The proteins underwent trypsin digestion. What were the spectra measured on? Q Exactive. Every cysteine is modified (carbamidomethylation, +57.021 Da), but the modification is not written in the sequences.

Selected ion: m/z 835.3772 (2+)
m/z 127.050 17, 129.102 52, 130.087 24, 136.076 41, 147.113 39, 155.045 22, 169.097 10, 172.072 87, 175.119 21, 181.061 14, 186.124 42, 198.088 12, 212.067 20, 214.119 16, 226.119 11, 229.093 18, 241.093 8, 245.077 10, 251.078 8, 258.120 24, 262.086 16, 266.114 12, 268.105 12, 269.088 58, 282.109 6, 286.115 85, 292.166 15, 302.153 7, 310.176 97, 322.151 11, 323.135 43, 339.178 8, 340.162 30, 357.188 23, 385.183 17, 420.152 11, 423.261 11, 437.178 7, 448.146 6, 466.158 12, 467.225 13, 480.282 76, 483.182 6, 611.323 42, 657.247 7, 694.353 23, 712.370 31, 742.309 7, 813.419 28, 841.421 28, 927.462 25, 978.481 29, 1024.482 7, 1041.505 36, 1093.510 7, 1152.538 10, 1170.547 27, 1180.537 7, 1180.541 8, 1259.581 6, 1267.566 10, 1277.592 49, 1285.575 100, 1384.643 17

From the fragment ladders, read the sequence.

A precursor at m/z 835.3772 with charge 2+ means a neutral mass of 1668.740 Da.

With water plus a proton (19.018) as the starting point, the y ladder from the C-terminus reads:
y1 147.113: +128.095 = K
y2 310.176: +163.063 = Y
y3 423.261: +113.085 = L/I
y4 480.282: +57.021 = G
y5 611.323: +131.041 = M
y6 712.370: +101.047 = T
y7 813.419: +101.049 = T
y8 927.462: +114.043 = N
y9 1041.505: +114.043 = N
y10 1170.547: +129.042 = E
y11 1285.575: +115.028 = D
y12 1384.643: +99.068 = V
Mass difference, last y ion to MH+: 285.10 = a gap of unknown composition

b fragments, read from the N-terminus, starting with one proton (1.007):
b2 172.072: +171.065 = a gap that fits G + N (order open)
b3 286.115: +114.043 = N
b4 385.183: +99.068 = V

Sequence with mass gaps: <gap 171.065>NVDENNTTMGLYK. Each L may be isoleucine.

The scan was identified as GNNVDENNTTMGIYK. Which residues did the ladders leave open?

GN accounts for the 171.065 gap (calc. 171.064).
Peptide mass: 1668.741 Da (calculated).

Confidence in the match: near certain
Matched peaks: y1 = 147.113, y2 = 310.176, y3 = 423.261, y4 = 480.282, y5 = 611.323, y6 = 712.370, y7 = 813.419, y8 = 927.462, y9 = 1041.505, y10 = 1170.547, y11 = 1285.575, y12 = 1384.643, b2 = 172.072, b3 = 286.115, b4 = 385.183, y1-H2O = 129.102, y1-NH3 = 130.087, y2-H2O = 292.166, y6-H2O = 694.353, y9-NH3 = 1024.482, y10-H2O = 1152.538, y11-H2O = 1267.566, b2-NH3 = 155.045, b3-H2O = 268.105, b3-NH3 = 269.088, b5-NH3 = 483.182, a3 = 258.120, a4 = 357.188, int NV-CO = 186.124, int NV = 214.119, int NN = 229.093, int DE = 245.077, int MGI = 302.153, immonium Y = 136.076